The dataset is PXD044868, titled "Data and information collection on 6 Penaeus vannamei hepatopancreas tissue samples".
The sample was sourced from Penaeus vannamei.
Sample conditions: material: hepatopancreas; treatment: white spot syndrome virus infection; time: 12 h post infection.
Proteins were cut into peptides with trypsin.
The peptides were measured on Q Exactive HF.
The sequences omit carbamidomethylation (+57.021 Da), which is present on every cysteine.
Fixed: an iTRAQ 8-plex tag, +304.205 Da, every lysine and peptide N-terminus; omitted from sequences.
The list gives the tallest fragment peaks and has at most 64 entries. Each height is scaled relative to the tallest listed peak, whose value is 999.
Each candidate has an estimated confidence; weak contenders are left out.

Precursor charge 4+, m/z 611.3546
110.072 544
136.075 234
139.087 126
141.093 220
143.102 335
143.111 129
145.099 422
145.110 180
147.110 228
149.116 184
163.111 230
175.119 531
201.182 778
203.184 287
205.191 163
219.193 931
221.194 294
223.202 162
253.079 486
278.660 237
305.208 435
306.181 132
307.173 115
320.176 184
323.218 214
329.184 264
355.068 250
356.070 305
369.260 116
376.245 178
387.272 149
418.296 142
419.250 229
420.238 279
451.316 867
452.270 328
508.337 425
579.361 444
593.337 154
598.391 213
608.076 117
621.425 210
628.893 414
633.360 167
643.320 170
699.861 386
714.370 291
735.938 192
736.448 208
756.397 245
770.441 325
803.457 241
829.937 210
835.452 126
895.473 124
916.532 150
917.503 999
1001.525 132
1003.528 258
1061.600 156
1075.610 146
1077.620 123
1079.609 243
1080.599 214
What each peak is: 451.316 is y(1) +K; 598.391 is y(2) +F; 369.260 is b(1)^2+ +K; 579.361 is b(5)^2+; 628.893 is b(6)^2+ +V; 735.938 is b(8)^2+ +VD; 770.441 is b(9)-H2O^2+; 835.452 is b(10)-NH3^2+; 136.075 is immonium Y
Peptide: KVTGYVVDSEGTFK (fairly high, 90%)
Modified residues: only the fixed ones | Chemical formula: C90[13C]21H180N25[15N]3O32 | Monoisotopic mass: 2441.3934 Da | Intensity explained: 16% | Observed mass: 2441.389 Da